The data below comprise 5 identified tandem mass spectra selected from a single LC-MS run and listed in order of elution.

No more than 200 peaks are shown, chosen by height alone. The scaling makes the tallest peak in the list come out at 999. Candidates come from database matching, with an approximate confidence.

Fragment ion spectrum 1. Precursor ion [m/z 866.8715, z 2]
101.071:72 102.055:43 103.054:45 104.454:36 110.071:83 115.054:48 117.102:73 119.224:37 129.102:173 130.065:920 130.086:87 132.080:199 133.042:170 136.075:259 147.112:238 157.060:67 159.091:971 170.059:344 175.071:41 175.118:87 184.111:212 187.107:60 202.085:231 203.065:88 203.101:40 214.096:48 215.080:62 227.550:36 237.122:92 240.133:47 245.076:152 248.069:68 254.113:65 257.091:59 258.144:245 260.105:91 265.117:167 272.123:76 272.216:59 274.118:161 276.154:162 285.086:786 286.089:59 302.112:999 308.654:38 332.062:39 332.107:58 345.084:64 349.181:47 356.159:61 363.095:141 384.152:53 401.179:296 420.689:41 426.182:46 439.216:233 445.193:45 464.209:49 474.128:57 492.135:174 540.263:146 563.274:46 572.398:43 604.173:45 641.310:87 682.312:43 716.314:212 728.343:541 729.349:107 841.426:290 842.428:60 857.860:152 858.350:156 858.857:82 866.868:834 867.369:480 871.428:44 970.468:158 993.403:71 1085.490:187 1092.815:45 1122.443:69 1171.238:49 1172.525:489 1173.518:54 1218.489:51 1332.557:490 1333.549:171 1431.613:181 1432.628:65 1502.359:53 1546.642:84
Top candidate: WDVC[Carbamidomethyl]SDEISTTYEK (secure)
PTMs: carbamidomethylation on C4
Molecular formula: C74H109N17O29S
Monoisotopic mass: 1731.7298 Da
Error: -0.8 ppm
Measured neutral mass: 1731.728 Da
Annotated peaks:
ion	m/z
b2	302.112
immonium W	159.091
precursor^2	866.868
y6	728.343
y11	1332.557
y10	1172.525
precursor^2 M+1	867.369
b3	401.179
y7	841.426
immonium Y	136.075
y2-H2O	258.144
y1	147.112
y3	439.216
y12^2	716.314
y9	1085.490
y12	1431.613
internal-C[Carbamidomethyl]SDE	492.135
y1-H2O	129.102
y11 M+1	1333.549
immonium C(cam)	133.042
internal-TY	265.117
y2	276.154
a2	274.118
y8	970.468
precursor-NH3^2	858.350
internal-DE	245.076
precursor-H2O^2	857.860
y4	540.263
internal-C[Carbamidomethyl]SD	363.095
y6 M+1	729.349
internal-TY-CO	237.122
internal-VC[Carbamidomethyl]	260.105
internal-SD	203.065
y5	641.310
y1-NH3	130.086
y13	1546.642
precursor-NH3^2 M+1	858.857
internal-C[Carbamidomethyl]S	248.069
y12 M+1	1432.628
internal-C[Carbamidomethyl]SD-H2O	345.084
y7 M+1	842.428
internal-SDE	332.107
internal-SDEI	445.193
immonium E	102.055
internal-SD-CO	175.071
internal-TT	203.101

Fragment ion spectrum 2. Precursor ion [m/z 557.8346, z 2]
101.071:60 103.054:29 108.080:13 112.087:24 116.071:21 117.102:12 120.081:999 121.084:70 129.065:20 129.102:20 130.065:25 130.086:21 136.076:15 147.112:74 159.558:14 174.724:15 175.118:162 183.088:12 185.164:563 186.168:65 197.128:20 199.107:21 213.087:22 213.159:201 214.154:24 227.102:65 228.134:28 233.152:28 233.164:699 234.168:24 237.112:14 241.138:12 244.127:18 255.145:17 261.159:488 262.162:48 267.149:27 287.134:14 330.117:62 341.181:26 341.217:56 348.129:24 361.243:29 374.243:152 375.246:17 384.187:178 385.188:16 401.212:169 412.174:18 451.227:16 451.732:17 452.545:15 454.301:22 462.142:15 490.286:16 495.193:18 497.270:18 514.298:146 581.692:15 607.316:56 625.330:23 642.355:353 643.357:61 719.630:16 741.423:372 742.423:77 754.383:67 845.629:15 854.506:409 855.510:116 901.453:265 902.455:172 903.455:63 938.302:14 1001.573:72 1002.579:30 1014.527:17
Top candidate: LFLVQLPER (secure)
PTMs: none
Molecular formula: C53H87N13O13
Monoisotopic mass: 1113.6546 Da
Error: +0.0 ppm
Measured neutral mass: 1113.655 Da
Annotated peaks:
ion	m/z
immonium F	120.081
a2	233.164
internal-LV-CO	185.164
b2	261.159
y7	854.506
y6	741.423
y5	642.355
internal-LV	213.159
y3-NH3	384.187
y3	401.212
y1	175.118
b3	374.243
y4	514.298
y7 M+1	855.510
y6 M+1	742.423
y8	1001.573
immonium F M+1	121.084
internal-LV-CO M+1	186.168
internal-PE	227.102
y5 M+1	643.357
immonium Q	101.071
internal-LVQ	341.217
b2 M+1	262.162
y8 M+1	1002.579
internal-VQ	228.134
immonium R-NH3	112.087
a2 M+1	234.168
y5-NH3	625.330
internal-LVQL	454.301
internal-PE-CO	199.107
y4-NH3	497.270
b3 M+1	375.246
y3-NH3 M+1	385.188
y2-NH3	287.134

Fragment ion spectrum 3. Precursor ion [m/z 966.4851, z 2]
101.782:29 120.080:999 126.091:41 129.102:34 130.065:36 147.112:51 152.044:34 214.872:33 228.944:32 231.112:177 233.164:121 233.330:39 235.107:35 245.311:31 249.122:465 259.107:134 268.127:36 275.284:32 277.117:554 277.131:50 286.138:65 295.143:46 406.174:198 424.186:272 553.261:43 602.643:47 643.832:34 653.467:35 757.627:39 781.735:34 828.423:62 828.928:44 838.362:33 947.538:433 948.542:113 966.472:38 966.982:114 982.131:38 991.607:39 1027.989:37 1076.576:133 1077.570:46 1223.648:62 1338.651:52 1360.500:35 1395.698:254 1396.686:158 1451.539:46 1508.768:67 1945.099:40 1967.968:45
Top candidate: EFFLGDFEPTSTTTVIK (probable)
PTMs: none
Molecular formula: C90H134N18O29
Monoisotopic mass: 1930.9564 Da
Error: -0.4 ppm
Measured neutral mass: 1930.956 Da
Annotated peaks:
ion	m/z
immonium F	120.080
b2	277.117
a2	249.122
y9	947.538
b3	424.186
y13	1395.698
b3-H2O	406.174
b2-H2O	259.107
y10	1076.576
y9 M+1	948.542
y14	1508.768
internal-LGD	286.138
y11	1223.648
y15^2	828.423
y1	147.112
internal-FF	295.143
y15^2 M+1	828.928
y1-H2O	129.102
b7-H2O	838.362

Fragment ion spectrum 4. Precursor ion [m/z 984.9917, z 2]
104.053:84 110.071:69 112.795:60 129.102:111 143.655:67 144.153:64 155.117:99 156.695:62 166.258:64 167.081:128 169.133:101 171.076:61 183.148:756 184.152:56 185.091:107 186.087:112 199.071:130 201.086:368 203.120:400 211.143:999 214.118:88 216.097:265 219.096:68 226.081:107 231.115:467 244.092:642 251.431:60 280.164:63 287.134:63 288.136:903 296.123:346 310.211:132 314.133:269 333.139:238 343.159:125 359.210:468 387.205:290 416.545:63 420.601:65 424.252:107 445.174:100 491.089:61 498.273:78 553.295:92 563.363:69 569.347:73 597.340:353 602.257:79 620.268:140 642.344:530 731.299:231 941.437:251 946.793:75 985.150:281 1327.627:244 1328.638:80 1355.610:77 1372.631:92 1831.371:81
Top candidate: VMGVPLPSEMTGQPLVNEA (probable)
PTMs: none
Molecular formula: C85H141N21O28S2
Monoisotopic mass: 1967.9696 Da
Error: -0.4 ppm
Measured neutral mass: 1967.969 Da
Annotated peaks:
ion	m/z
b3	288.136
y6	642.344
a4	359.210
b2	231.115
a2	203.120
y2-H2O	201.086
b6	597.340
internal-PSE-H2O	296.123
b4	387.205
internal-PSE	314.133
b13	1327.627
y3	333.139
internal-VPL	310.211
internal-VNE	343.159
internal-PLVN	424.252
internal-PSEM	445.174
internal-PLVNE	553.295
y13	1372.631
immonium M	104.053
b13 M+1	1328.638
y13-NH3	1355.610
a6	569.347
y2	219.096
internal-TGQ	287.134

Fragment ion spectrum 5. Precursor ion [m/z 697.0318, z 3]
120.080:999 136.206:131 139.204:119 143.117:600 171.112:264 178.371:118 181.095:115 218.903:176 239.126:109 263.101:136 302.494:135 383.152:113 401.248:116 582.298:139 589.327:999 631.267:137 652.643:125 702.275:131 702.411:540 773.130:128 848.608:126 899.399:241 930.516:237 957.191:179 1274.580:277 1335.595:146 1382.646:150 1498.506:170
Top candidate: AVDSPTAQEIFDILSNAGLK (probable)
PTMs: none
Molecular formula: C92H149N23O32
Monoisotopic mass: 2088.0739 Da
Error: -0.2 ppm
Measured neutral mass: 2088.074 Da
Annotated peaks:
ion	m/z
y6	589.327
immonium F	120.080
a2	143.117
y7	702.411
b12	1274.580
b2	171.112
b9	899.399
y9	930.516
internal-FD	263.101

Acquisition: The specimen is from Brugia malayi. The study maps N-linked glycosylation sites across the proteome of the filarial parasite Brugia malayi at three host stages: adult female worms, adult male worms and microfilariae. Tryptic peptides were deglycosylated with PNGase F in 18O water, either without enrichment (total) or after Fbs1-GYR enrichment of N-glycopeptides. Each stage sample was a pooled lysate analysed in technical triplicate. Recorded for this sample: material: whole worms; time: adult female; treatment: PNGase F deglycosylation in 18O water; extract: total tryptic peptides (no enrichment). Enzymatic digestion was performed using trypsin. Acquired on Q Exactive with HCD.